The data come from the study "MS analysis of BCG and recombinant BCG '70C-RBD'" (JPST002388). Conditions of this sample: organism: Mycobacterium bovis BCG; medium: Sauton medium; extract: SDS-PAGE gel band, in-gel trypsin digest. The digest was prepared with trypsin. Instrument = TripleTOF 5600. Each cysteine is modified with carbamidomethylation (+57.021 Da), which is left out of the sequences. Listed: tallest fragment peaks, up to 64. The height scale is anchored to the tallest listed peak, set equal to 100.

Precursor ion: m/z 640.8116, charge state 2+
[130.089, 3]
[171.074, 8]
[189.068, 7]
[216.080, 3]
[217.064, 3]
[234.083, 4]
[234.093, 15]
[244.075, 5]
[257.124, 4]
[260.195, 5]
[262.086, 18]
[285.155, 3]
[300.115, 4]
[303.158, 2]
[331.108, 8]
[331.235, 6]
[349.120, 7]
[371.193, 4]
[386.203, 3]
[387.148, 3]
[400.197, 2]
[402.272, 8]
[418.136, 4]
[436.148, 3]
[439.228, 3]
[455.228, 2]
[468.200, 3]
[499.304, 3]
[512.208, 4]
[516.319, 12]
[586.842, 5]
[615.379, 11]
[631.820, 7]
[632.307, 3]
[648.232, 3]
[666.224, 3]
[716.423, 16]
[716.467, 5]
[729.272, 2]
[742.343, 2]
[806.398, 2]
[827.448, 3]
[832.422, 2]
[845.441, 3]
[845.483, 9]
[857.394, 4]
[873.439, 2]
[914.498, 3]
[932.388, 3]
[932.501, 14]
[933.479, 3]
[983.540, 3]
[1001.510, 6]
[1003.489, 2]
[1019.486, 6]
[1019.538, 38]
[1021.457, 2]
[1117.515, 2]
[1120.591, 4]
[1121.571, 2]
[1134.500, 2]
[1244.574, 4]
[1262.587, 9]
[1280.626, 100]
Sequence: CTSSETVNAAIK
Match confidence: 99%
Other contenders: -
Modifications: only the fixed ones; Theoretical neutral mass: 1279.6078 Da; Share of listed intensity explained: 76%; Bond coverage: 11 of 11; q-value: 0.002; Termini: one end was not made by the enzyme
Identified fragments:
* 130.089 = y1-NH3
* 234.093 = a2
* 244.075 = b2-H2O
* 257.124 = int. NAA
* 260.195 = y2
* 262.086 = b2
* 285.155 = int. VNA
* 331.108 = b3-H2O
* 331.235 = y3
* 349.120 = b3
* 386.203 = int. TVNA
* 402.272 = y4
* 418.136 = b4-H2O
* 436.148 = b4
* 499.304 = y5-NH3
* 516.319 = y5
* 615.379 = y6
* 631.820 = precursor-H2O(2+)
* 632.307 = precursor-NH3(2+)
* 648.232 = b6-H2O
* 666.224 = b6
* 716.423 = y7
* 827.448 = y8-H2O
* 845.483 = y8
* 914.498 = y9-H2O
* 932.388 = b9-H2O
* 932.501 = y9
* 1001.510 = y10-H2O
* 1019.538 = y10
* 1021.457 = b10
* 1117.515 = b11-NH3
* 1120.591 = y11
* 1134.500 = b11
* 1280.626 = precursor